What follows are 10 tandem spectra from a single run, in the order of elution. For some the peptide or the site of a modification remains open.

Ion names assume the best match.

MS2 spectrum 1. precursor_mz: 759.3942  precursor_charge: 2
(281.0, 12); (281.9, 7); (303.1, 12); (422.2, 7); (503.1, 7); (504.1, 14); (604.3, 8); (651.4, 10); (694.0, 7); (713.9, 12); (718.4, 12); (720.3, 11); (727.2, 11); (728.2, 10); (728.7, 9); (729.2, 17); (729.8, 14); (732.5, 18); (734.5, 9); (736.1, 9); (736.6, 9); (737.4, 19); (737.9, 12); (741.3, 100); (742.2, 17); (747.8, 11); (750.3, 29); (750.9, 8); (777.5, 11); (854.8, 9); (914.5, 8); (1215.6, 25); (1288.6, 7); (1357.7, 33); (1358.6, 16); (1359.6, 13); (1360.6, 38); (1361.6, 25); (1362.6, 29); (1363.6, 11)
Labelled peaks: [(303.1, "y2"), (503.1, "y4"), (604.3, "y5"), (504.1, "b3"), (914.5, "b6"), (1215.6, "b9"), (750.3, "prec-H2O++")]
Match: [TMTpro]-GAAC[Carbamidomethyl]HLTAEQR
Confidence: 85%
Not ruled out: none close
Share of listed intensity explained: 16%; Measured neutral mass: 1516.774 Da; Order not shown by the fragments: G1-A3, C4-L6, A8-E9, Q10-R11

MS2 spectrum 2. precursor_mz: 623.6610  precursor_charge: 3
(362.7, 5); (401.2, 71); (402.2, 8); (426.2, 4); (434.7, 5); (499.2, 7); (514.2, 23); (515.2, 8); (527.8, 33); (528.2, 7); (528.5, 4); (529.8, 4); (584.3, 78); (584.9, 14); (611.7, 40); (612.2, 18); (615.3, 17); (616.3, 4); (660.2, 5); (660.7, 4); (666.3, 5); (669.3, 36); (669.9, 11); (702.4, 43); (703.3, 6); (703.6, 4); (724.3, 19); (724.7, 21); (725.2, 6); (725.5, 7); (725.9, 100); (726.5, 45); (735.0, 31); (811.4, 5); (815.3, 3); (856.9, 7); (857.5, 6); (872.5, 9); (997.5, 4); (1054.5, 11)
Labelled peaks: [(401.2, "y3"), (514.2, "y4"), (615.3, "y5"), (702.4, "y6"), (815.3, "y7"), (872.5, "y8"), (529.8, "y10++"), (725.9, "y14++"), (724.3, "b4"), (811.4, "b5"), (997.5, "b7"), (499.2, "b7++"), (1054.5, "b8"), (527.8, "b8++"), (584.3, "b9++"), (735.0, "b12++"), (669.3, "b11-H2O++"), (402.2, "y3 13C"), (515.2, "y4 13C"), (616.3, "y5 13C"), (703.3, "y6 13C")]
Match: [TMTpro]-NYAASGEGISTLPER
Confidence: 99%
Not ruled out: none close
Share of listed intensity explained: 70%; Measured neutral mass: 1867.961 Da; Order not shown by the fragments: Y2-A4, G6-E7, P13-R15

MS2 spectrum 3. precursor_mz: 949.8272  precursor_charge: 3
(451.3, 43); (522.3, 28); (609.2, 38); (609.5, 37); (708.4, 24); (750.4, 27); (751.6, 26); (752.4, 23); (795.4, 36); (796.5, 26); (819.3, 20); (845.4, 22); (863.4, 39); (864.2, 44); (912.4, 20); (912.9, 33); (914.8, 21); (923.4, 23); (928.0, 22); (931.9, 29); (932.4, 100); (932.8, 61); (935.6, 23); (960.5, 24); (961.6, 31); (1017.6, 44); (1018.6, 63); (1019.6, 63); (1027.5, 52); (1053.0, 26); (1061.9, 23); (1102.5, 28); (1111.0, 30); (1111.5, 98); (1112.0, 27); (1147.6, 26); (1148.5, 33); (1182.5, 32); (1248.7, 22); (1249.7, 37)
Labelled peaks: [(451.3, "y1"), (522.3, "y2"), (609.2, "y3"), (708.4, "y4"), (795.4, "y5"), (1019.6, "y18++"), (1111.5, "b8"), (1182.5, "b9"), (863.4, "b14++"), (912.9, "b15++"), (1111.0, "b20-H2O++"), (1061.9, "b19-H2O++ or b19-NH3++")]
Match: [TMTpro]-TSTTDETAAAQDEVVAGTSVSAK[TMTpro]
Confidence: 90%
Not ruled out: none close
Share of listed intensity explained: 34%; Measured neutral mass: 2846.460 Da; Order not shown by the fragments: T1-D5, E6-A8, A10-V14, A16-T18

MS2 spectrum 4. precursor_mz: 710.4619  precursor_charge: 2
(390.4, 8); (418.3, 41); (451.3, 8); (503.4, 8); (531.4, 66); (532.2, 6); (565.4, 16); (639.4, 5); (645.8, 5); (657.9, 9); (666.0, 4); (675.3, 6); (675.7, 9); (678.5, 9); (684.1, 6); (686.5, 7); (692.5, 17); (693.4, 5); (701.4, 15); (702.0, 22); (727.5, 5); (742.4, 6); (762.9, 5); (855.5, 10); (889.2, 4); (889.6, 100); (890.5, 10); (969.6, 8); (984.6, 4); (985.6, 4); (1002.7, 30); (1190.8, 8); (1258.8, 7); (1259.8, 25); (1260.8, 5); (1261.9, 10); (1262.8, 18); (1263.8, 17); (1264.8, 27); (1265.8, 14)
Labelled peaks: [(451.3, "y1"), (565.4, "y2"), (678.5, "y3"), (889.6, "y5"), (1002.7, "y6"), (418.3, "b1"), (531.4, "b2"), (742.4, "b4"), (855.5, "b5"), (969.6, "b6"), (984.6, "y6-H2O"), (390.4, "a1"), (503.4, "a2"), (701.4, "prec-H2O++"), (890.5, "y5 13C")]
Match: [TMTpro]-LLPNINK[TMTpro]
Confidence: 99%
Not ruled out: none close
Share of listed intensity explained: 58%; Measured neutral mass: 1418.909 Da; Order not shown by the fragments: P3-N4

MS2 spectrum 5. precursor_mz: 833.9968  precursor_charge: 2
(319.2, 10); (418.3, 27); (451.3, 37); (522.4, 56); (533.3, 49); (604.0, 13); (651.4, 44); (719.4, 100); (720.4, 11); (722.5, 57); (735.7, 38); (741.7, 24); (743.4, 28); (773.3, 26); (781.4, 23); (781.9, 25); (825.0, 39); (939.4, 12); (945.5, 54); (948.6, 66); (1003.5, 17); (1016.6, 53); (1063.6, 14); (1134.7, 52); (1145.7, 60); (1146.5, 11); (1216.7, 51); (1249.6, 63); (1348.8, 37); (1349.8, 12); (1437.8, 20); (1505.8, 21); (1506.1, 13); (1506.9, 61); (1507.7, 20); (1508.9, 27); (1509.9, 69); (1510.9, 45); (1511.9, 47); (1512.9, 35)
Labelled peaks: [(451.3, "y1"), (522.4, "y2"), (651.4, "y3"), (722.5, "y4"), (948.6, "y6"), (1063.6, "y7"), (1134.7, "y8"), (1249.6, "y9"), (418.3, "b1"), (533.3, "b2"), (719.4, "b4"), (945.5, "b6"), (1016.6, "b7"), (1145.7, "b8"), (1216.7, "b9"), (825.0, "prec-H2O++"), (720.4, "b4 13C")]
Match: [TMTpro]-LDADLLAEAK[TMTpro]
Confidence: 99%
Not ruled out: none close
Share of listed intensity explained: 57%; Measured neutral mass: 1665.979 Da; Order not shown by the fragments: none

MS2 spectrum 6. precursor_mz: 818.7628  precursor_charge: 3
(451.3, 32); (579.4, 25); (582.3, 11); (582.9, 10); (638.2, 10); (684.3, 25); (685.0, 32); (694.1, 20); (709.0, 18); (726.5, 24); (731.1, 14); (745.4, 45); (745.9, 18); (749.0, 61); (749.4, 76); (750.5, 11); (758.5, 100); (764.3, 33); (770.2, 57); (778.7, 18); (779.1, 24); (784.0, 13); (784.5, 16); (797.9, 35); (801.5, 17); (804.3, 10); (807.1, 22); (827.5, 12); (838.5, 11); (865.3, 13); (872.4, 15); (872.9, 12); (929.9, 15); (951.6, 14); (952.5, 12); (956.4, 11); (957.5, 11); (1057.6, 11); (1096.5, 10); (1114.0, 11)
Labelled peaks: [(451.3, "y1"), (579.4, "y2"), (726.5, "y3"), (827.5, "y4"), (956.4, "y5"), (838.5, "b5"), (951.6, "b6"), (684.3, "b10++"), (865.3, "b13++")]
Match: [TMTpro]-GLYTVLTEEGMETM[Oxidation]QK[TMTpro]
Confidence: 90%
Not ruled out: none close
Share of listed intensity explained: 18%; Measured neutral mass: 2453.267 Da; Order not shown by the fragments: G1-V5, T7-G10

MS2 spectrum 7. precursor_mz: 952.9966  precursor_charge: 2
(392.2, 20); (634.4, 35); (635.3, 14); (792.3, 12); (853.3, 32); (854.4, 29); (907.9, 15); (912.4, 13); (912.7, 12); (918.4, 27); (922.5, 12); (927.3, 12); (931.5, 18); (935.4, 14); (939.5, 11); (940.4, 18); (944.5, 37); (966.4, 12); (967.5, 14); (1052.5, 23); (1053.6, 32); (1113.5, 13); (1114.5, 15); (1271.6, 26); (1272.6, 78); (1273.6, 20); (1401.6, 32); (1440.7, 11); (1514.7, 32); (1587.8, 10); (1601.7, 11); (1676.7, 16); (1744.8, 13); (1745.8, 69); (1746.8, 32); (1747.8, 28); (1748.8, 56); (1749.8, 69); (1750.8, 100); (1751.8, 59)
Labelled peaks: [(853.3, "y8"), (966.4, "y9"), (1113.5, "y10"), (1271.6, "y12"), (392.2, "b1"), (634.4, "b3"), (792.3, "b5"), (939.5, "b6"), (1052.5, "b7"), (922.5, "b6-NH3"), (635.3, "b3 13C")]
Match: [TMTpro]-SLEGTFLGGC[Carbamidomethyl]LFSGR
Confidence: 60%
Not ruled out: [TMTpro]-SLEGTFLGGC[Carbamidomethyl]IFSGR [30%]
Measured neutral mass: 1903.979 Da

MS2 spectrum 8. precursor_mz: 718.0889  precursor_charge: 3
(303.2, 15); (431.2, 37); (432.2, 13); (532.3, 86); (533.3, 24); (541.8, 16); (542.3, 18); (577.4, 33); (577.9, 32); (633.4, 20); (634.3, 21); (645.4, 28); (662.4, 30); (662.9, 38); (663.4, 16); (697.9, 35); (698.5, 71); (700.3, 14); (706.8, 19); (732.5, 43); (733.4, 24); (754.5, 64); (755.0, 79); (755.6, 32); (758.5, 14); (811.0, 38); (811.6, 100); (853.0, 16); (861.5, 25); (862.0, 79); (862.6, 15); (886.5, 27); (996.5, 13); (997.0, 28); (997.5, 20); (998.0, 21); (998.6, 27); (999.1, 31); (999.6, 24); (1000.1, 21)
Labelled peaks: [(303.2, "y2"), (431.2, "y3"), (532.3, "y4"), (645.4, "y5"), (758.5, "y6"), (886.5, "y8"), (732.5, "b4"), (577.4, "b9++"), (634.3, "b10++"), (697.9, "b12++"), (754.5, "b13++"), (811.0, "b14++"), (861.5, "b15++"), (633.4, "a3"), (662.4, "y13++ or b11++"), (432.2, "y3 13C"), (533.3, "y4 13C"), (733.4, "b4 13C")]
Match: [TMTpro]-WVAAPPGVALGALLTQQR
Confidence: 99%
Not ruled out: none close
Share of listed intensity explained: 44%; Measured neutral mass: 2151.245 Da; Order not shown by the fragments: W1-A4, P5-A9, G11-A12, Q17-R18

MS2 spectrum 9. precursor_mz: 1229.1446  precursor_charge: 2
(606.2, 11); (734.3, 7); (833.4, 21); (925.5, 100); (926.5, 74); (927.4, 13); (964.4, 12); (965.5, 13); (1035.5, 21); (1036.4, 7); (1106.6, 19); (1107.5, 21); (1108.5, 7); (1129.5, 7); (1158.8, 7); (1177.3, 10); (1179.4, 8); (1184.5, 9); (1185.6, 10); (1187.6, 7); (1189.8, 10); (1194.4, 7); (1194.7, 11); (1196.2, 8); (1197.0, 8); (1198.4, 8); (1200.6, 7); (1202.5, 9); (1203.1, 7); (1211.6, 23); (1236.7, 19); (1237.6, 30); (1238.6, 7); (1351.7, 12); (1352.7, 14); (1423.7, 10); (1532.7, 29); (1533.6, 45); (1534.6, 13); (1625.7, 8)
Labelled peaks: [(925.5, "y9"), (1236.7, "y12"), (1351.7, "y13"), (606.2, "b2"), (734.3, "b3"), (833.4, "b4"), (964.4, "b5"), (1035.5, "b6"), (1106.6, "b7"), (1532.7, "b11"), (926.5, "y9 13C"), (1036.4, "b6 13C")]
Match: [TMTpro]-WDQVMAADPVDPAVLADLAR
Confidence: 90%
Not ruled out: none close
Share of listed intensity explained: 50%; Measured neutral mass: 2456.275 Da; Order not shown by the fragments: W1-D2, P9-D11, P12-R20

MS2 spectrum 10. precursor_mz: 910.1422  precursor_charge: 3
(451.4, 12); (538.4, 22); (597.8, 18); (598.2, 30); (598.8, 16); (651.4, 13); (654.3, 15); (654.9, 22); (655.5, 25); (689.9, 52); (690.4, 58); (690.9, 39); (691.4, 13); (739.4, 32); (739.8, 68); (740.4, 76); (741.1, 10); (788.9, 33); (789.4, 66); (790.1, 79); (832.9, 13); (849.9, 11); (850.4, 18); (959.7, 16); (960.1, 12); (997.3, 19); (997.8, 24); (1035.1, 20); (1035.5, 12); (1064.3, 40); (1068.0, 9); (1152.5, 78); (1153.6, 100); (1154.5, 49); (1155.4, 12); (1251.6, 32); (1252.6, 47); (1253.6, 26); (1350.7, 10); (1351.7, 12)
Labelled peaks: [(1152.5, "y10"), (1251.6, "y11"), (1350.7, "y12"), (597.8, "b9++"), (654.3, "b10++"), (689.9, "b11++"), (739.8, "b12++"), (788.9, "b13++"), (850.4, "a6")]
Match: [TMTpro]-SNLGMAMQGLAVVPLFAGYDVDR
Confidence: 60%
Not ruled out: none close
Measured neutral mass: 2727.405 Da

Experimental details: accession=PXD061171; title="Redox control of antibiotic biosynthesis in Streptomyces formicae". The sample analysed here came from Streptomyces formicae. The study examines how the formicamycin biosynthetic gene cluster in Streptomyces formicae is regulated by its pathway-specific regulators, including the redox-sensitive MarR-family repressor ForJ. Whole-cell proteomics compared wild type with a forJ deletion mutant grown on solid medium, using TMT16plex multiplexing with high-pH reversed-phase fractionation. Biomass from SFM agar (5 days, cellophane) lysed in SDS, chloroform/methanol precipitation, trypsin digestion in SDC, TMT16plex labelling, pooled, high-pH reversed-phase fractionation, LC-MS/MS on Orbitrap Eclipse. Experimental condition: material: whole-cell biomass; medium: SFM agar; time: 5 days growth. Proteolysis: trypsin. Run on Orbitrap Eclipse, fragmented with CID. The fragment scans are low resolution (about ±0.5 m/z).